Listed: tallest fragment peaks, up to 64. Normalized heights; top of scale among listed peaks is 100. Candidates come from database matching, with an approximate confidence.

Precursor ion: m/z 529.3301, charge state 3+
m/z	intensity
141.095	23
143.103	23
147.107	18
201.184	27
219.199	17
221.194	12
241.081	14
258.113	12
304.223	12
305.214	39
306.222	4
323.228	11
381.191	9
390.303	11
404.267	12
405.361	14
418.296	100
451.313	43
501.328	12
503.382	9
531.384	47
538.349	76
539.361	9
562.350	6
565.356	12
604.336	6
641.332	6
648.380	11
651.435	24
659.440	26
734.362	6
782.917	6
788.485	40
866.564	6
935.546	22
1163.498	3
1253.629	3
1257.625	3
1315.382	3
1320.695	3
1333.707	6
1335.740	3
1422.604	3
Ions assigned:
* 305.214 = tag ion
* 390.303 = a1
* 418.296 = b1
* 451.313 = y1
* 503.382 = a2
* 531.384 = b2
* 538.349 = y2
* 651.435 = y3
* 659.440 = b3
* 788.485 = b4
* 935.546 = b5
Peptide: [iTRAQ8plex]-IIQEFLSK[iTRAQ8plex] (almost certain)
Modified residues: an iTRAQ 8-plex tag on the N-terminus and an iTRAQ 8-plex tag on K8; Share of listed intensity explained: 58%; Backbone bonds with an ion: 7 of 7; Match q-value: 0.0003; From protein: DNA mismatch repair protein Msh2 (MSH2, P43246)

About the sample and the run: The sample under study is from Homo sapiens. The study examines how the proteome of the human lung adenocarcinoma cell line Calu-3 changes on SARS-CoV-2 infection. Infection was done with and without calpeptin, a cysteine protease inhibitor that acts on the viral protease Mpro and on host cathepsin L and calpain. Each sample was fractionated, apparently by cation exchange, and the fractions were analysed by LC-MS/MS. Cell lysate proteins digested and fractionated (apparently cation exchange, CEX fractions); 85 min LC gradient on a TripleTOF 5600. The digesting enzyme was trypsin. Spectra from TripleTOF 5600.